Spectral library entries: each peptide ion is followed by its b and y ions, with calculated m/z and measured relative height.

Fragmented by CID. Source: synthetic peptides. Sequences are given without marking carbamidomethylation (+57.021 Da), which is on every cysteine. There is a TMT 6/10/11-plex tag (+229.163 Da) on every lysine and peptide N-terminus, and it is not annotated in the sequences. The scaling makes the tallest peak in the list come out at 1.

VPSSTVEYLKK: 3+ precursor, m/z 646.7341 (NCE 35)
(329.239 0.27) b1
(367.270 0.02) y2^2
(376.276 0.07) y1
(423.812 0.03) y3^2
(505.344 0.21) y4^2
(513.323 0.02) b3
(569.865 0.03) y5^2
(619.400 0.02) y6^2
(669.924 0.02) y7^2
(701.403 0.02) b5
(713.440 0.03) y8^2
(733.534 0.06) y2
(756.956 0.02) y9^2
(781.963 0.06) b10^2
(800.472 0.02) b6
(805.482 1.00) y10^2
(846.618 0.03) y3
(929.514 0.06) b7
(1009.681 0.03) y4
(1092.578 0.01) b8
(1138.724 0.02) y5

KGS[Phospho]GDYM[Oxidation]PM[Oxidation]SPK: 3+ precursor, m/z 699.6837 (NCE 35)
(280.684 0.02) y3^2
(294.218 0.02) b1^2
(322.728 0.02) b2^2
(376.276 0.08) y1
(402.728 0.19) y5^2
(406.228 0.05) b3^2
(434.738 0.02) b4^2
(473.328 0.32) y2
(476.246 0.03) y6^2
(492.252 0.63) b5^2
(557.777 0.02) y7^2
(560.361 0.19) y3
(573.783 0.29) b6^2
(587.428 0.02) b1
(615.291 0.11) y8^2
(643.802 0.02) y9^2
(644.450 0.02) b2
(647.301 1.00) b7^2
(707.396 0.02) y4
(769.345 0.07) b9^2
(804.449 0.74) y5
(812.861 0.02) b10^2
(951.484 0.05) y6
(983.496 0.04) b5
(1114.547 0.14) y7
(1146.560 0.02) b6
(1229.574 0.02) y8
(1286.596 0.03) y9
(1293.595 0.06) b7

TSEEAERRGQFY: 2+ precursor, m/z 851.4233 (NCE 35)
(329.150 0.03) y2
(331.218 0.06) b1
(413.720 0.05) y6^2
(418.250 0.07) b2
(478.241 0.01) y7^2
(514.230 0.05) y4
(516.762 0.03) b7^2
(547.292 0.35) b3
(578.281 0.11) y9^2
(594.812 0.19) b8^2
(623.323 0.08) b9^2
(642.802 0.04) y10^2
(670.331 0.33) y5
(676.335 0.42) b4
(686.318 0.09) y11^2
(687.352 0.22) b10^2
(747.372 0.44) b5
(760.886 0.82) b11^2
(826.432 1.00) y6
(876.415 0.97) b6
(955.474 0.02) y7
(1026.512 0.31) y8
(1032.516 0.06) b7
(1155.554 0.16) y9
(1284.597 0.02) y10
(1371.629 0.02) y11

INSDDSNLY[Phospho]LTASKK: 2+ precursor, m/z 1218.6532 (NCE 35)
(343.254 0.01) b1
(376.276 0.09) y1
(457.297 0.08) b2
(544.329 0.06) b3
(659.356 0.54) b4
(733.534 0.14) y2
(774.383 1.00) b5
(820.566 0.28) y3
(831.965 0.10) y10^2
(861.415 0.05) b6
(889.479 0.10) y11^2
(891.603 0.20) y4
(946.992 0.01) y12^2
(975.458 0.20) b7
(990.508 0.10) y13^2
(992.650 0.26) y5
(1031.019 0.05) b14^2
(1047.530 0.12) y14^2
(1088.542 0.18) b8
(1105.734 0.23) y6
(1331.572 0.11) b9
(1348.764 0.10) y7
(1444.656 0.08) b10
(1461.848 0.07) y8
(1545.703 0.01) b11
(1575.891 0.04) y9
(1616.741 0.03) b12
(1662.923 0.53) y10
(1777.950 0.22) y11
(1892.977 0.01) y12
(1980.009 0.03) y13

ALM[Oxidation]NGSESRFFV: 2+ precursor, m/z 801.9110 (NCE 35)
(596.303 0.25) b9^2
(655.356 1.00) y5
(743.372 0.75) b11^2
(948.466 0.75) b7